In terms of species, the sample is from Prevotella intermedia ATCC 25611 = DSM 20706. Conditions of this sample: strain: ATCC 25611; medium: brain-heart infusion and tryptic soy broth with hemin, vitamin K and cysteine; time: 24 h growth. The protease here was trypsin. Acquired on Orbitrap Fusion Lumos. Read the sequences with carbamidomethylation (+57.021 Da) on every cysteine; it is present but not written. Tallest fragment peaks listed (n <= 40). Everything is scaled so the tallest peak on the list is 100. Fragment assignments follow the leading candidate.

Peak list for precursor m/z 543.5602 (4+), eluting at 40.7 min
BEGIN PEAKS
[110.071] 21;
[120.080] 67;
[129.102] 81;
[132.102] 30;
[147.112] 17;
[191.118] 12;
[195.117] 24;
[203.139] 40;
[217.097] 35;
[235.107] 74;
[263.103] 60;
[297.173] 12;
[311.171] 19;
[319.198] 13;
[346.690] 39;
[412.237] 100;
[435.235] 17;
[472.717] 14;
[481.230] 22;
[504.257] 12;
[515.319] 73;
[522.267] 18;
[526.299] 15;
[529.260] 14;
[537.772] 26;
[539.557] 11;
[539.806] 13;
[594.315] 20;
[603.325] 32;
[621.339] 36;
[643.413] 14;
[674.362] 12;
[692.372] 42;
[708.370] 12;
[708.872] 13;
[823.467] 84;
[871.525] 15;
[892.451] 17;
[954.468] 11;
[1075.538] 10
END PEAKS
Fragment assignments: imm. H at 110.071, imm. F at 120.080, y1-H2O at 129.102, y1 at 147.112, y3 at 319.198, b8-NH3++ at 472.717, b8++ at 481.230, y5 at 515.319, b9-NH3++ at 529.260, b9++ at 537.772, b10++ at 594.315, y6 at 643.413, b12++ at 708.370, b12++ M+1 at 708.872, y8 at 871.525
Top candidate: KAFQHAYDLLLDIKPVATK
Assignment confidence: 0.99
Modified residues: none
Elemental formula: C102H163N25O27
Calculated monoisotopic mass: 2170.2150 Da
Explained intensity: 35%
Bond coverage: 9 of 18
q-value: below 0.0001
Order taken from the database: K1-D8, P15-V16, A17-T18